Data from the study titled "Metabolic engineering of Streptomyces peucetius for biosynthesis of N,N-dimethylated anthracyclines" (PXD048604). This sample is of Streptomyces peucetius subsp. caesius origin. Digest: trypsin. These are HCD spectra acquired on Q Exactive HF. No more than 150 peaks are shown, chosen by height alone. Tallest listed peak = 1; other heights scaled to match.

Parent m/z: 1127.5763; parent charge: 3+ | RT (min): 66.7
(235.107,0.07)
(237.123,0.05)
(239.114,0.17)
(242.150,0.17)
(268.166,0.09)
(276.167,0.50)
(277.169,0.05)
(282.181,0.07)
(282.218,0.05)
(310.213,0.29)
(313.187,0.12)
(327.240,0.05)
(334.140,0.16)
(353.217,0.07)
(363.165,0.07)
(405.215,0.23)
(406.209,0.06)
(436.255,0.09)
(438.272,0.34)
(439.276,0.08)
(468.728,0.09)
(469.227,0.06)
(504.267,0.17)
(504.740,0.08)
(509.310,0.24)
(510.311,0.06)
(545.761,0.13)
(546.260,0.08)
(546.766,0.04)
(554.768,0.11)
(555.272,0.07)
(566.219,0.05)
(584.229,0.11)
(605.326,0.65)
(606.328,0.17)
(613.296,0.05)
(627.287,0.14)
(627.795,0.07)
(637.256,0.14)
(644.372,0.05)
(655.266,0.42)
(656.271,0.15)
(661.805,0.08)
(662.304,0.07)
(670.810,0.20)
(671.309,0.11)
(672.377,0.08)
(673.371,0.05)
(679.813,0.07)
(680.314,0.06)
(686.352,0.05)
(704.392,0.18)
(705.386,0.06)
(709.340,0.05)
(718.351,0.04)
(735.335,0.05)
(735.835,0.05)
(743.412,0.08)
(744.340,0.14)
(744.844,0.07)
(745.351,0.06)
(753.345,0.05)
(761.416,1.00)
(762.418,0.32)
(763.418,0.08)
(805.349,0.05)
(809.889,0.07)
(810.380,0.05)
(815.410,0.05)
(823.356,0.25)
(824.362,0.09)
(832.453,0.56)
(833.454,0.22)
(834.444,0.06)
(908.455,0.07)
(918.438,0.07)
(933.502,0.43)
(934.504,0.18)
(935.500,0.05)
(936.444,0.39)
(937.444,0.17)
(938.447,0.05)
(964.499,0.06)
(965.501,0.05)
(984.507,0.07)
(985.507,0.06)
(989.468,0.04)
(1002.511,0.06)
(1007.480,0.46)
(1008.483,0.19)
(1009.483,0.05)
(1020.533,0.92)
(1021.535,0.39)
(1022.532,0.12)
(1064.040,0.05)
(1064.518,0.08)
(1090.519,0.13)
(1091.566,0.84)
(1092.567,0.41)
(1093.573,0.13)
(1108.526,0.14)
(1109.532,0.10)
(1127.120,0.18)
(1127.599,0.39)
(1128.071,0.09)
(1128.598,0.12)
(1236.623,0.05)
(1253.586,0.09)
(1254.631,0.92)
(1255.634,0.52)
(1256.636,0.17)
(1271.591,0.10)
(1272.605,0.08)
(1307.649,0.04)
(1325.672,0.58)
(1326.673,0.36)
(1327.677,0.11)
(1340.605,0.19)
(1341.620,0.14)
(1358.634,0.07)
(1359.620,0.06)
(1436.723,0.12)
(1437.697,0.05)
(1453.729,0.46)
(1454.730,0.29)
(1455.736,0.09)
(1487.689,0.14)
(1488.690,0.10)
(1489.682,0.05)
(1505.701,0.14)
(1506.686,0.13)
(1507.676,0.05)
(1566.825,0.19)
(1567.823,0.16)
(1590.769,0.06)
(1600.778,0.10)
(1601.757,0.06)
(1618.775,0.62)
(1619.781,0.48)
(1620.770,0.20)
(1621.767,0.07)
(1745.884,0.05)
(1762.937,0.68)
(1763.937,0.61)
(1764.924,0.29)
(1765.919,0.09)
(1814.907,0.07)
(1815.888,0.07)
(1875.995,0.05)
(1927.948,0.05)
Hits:
- THTDEAPALATYSFLPVIQAYASTAGVTVETR | 0.99
PTMs: none
Chemical formula: C151H234N38O50
Calculated mass: 3379.6936 Da
Precursor mass error: +4.0 ppm
Explained intensity: 84%
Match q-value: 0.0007
Protein: Isocitrate dehydrogenase [NADP] (OGH68_02870, A0ABY6I0M4)
Protein positions: 9-40
Protein's organism: Streptomyces peucetius
Cleavage: one end was not made by the enzyme
Order not fixed by the main ion series: T1-H2, T3-E5, P7-A8, P16-V17, T28-V29, T31-R32
Assigned peaks:
| m/z | ion |
|---|---|
| 761.416 | y7 |
| 1020.533 | y10 |
| 1254.631 | y12 |
| 1091.566 | y11 |
| 1762.937 | y17 |
| 605.326 | y5 |
| 1618.775 | b15 |
| 1763.937 | y17 isotope |
| 1325.672 | y13 |
| 832.453 | y8 |
| 1255.634 | y12 isotope |
| 276.167 | y2 |
| 1619.781 | b15 isotope |
| 1453.729 | y14 |
| 1007.480 | b10 |
| 933.502 | y9 |
| 655.266 | b6 |
| 1092.567 | y11 isotope |
| 936.444 | b9 |
| 1021.535 | y10 isotope |
| 1326.673 | y13 isotope |
| 438.272 | internal-PVIQ |
| 762.418 | y7 isotope |
| 310.213 | internal-LPV |
| 1454.730 | y14 isotope |
| 823.356 | b8 |
| 509.310 | internal-PVIQA |
| 405.215 | y3 |
| 833.454 | y8 isotope |
| 670.810 | b13-H2O²⁺ |
| 1008.483 | b10 isotope |
| 1566.825 | y15 |
| 1340.605 | b13-H2O |
| 934.504 | y9 isotope |
| 704.392 | y6 |
| 242.150 | internal-IQ |
| 239.114 | b2 |
| 937.444 | b9 isotope |
| 606.328 | y5 isotope |
| 1256.636 | y12 2nd isotope |
| 1567.823 | y15 isotope |
| 656.271 | b6 isotope |
| 1108.526 | b11 |
| 627.287 | b12-H2O²⁺ |
| 637.256 | b6-H2O |
| 1341.620 | b13-H2O isotope |
| 1505.701 | b14 |
| 744.340 | b14-H2O²⁺ |
| 1487.689 | b14-H2O |
| 1090.519 | b11-H2O |
| 545.761 | b11-H2O²⁺ |
| 1093.573 | y11 2nd isotope |
| 1022.532 | y10 2nd isotope |
| 313.187 | internal-IQA |
| 671.309 | b13-H2O²⁺ isotope |
| 584.229 | b5 |
| 554.768 | b11²⁺ |
| 1327.677 | y13 2nd isotope |
| 1109.532 | b11 isotope |
| 1600.778 | b15-H2O |
| 1488.690 | b14-H2O isotope |
| 1271.591 | b12 |
| 824.362 | b8 isotope |
| 1253.586 | b12-H2O |
| 1455.736 | y14 2nd isotope |
| 468.728 | b9²⁺ |
| 439.276 | internal-PVIQ isotope |
| 763.418 | y7 2nd isotope |
| 743.412 | y7-H2O |
| 546.260 | b11-H2O²⁺ isotope |
| 1272.605 | b12 isotope |
| 1358.634 | b13 |
| 744.844 | b14-H2O²⁺ isotope |
| 1814.907 | b17 |
| 809.889 | b15²⁺ |
| 679.813 | b13²⁺ |
| 918.438 | b9-H2O |
| 627.795 | b12-H2O²⁺ isotope |
| 555.272 | b11²⁺ isotope |
| 353.217 | internal-APAL |
| 282.181 | internal-PAL |
| 363.165 | internal-QAY |
| 235.107 | internal-SF |
| 680.314 | b13²⁺ isotope |
| 745.351 | b14-H2O²⁺ 2nd isotope |
| 469.227 | b9²⁺ isotope |
| 510.311 | internal-PVIQA isotope |
| 964.499 | b18²⁺ |
| 1002.511 | y10-H2O |
| 277.169 | y2 isotope |
| 1009.483 | b10 2nd isotope |
| 753.345 | b14²⁺ |
| 935.500 | y9 2nd isotope |
| 1489.682 | b14-H2O 2nd isotope |
| 1236.623 | y12-H2O |
| 938.447 | b9 2nd isotope |
| 1875.995 | y18 |
| 1064.040 | b20²⁺ |
| 805.349 | b8-H2O |
| 566.219 | b5-H2O |
| 1307.649 | y13-H2O |
| 989.468 | b10-H2O |
| 546.766 | b11-H2O²⁺ 2nd isotope |